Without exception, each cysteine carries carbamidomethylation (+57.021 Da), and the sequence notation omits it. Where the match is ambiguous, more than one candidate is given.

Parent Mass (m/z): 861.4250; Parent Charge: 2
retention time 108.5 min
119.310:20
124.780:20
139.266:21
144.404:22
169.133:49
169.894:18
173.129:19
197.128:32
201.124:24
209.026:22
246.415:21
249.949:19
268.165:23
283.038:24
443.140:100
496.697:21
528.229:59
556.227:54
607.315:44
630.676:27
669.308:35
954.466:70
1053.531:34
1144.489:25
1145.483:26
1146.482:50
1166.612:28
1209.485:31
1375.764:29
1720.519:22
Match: (pyro)-QSEDILVAEFPEHPK, 0.90
PTMs: cyclisation to pyroglutamate on the N-terminus
Theoretical neutral mass: 1720.8308 Da
Mass error: +2.7 ppm
Explained intensity: 43%
Bond coverage: 5 of 14
Order not shown by the fragments: Q1-D4, A8-F10, P11-K15
Peak labels: 443.140 [b4] | 528.229 [a5] | 556.227 [b5] | 607.315 [y5] | 669.308 [b6] | 954.466 [y8] | 1053.531 [y9] | 1166.612 [y10]

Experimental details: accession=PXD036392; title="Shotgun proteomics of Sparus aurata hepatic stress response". Taxon: Sparus aurata. Enzymatic digestion was performed using trypsin. Run on Q Exactive.